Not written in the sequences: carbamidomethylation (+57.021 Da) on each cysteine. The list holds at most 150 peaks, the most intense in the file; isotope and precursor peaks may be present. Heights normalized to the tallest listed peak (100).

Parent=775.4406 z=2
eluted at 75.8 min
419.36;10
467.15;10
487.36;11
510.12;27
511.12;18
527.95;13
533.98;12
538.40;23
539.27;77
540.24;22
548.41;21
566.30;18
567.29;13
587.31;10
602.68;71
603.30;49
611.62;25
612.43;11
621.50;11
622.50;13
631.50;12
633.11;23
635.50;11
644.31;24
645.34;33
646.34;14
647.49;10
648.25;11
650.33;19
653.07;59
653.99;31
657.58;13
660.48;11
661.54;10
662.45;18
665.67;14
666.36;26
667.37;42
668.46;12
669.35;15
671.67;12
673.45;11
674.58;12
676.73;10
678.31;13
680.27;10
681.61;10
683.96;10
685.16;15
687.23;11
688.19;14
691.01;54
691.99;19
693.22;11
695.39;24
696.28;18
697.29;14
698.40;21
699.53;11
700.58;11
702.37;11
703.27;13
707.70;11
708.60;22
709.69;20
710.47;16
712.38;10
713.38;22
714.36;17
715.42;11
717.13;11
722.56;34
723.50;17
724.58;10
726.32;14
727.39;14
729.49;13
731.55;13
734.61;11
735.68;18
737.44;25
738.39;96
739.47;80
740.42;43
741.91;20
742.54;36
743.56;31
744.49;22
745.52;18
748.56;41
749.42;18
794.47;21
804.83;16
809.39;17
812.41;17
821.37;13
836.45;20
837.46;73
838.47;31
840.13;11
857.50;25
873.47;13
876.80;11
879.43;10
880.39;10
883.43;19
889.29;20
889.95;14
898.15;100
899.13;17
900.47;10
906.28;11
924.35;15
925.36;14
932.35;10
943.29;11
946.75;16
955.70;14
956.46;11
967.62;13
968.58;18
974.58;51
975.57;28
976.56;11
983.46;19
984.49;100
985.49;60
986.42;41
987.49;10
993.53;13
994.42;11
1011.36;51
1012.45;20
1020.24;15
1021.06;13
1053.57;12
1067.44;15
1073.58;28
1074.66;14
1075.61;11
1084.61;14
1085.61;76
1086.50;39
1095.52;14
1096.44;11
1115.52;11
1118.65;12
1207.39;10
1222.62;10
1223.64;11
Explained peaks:
539.27 → y5
667.37 → y6 +Q
738.39 → y7 +A
837.46 → y8 +V
984.49 → y9 +F
1085.61 → y10 +T
1222.62 → y11 +H
566.30 → b5
713.38 → b6 +F
812.41 → b7 +V
883.43 → b8 +A
695.39 → b6-H2O
794.47 → b7-H2O
993.53 → b9-H2O
540.24 → y5 iso1
668.46 → y6 iso1
838.47 → y8 iso1
985.49 → y9 iso1
1086.50 → y10 iso1
Match: LLTHTFVAQPGLSR[Label:13C(6)15N(4)] (prob. 99%)
Chemical formula: C64[13C]6H114N16[15N]4O19 | Precursor error: +0.9 ppm | Matched intensity: 24% | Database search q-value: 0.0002 | Taxon: Homo sapiens | Residues the ladder does not order: L1-T3, P10-R14

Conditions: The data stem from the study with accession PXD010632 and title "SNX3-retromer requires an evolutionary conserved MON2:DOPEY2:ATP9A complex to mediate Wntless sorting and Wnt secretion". The specimen is from Homo sapiens. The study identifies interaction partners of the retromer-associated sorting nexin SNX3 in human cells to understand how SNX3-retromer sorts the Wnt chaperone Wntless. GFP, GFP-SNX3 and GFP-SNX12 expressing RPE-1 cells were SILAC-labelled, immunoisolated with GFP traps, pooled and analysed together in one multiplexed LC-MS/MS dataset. Experimental condition: strain: RPE-1; material: cell lysate; extract: GFP nanotrap immunoprecipitation; silac channels: GFP (light), GFP-SNX3 (medium), GFP-SNX12 (heavy). Cleaved with trypsin. Instrument used: LTQ Orbitrap Velos. Fragmentation used: CID. Fragment m/z values are accurate only to about 0.5.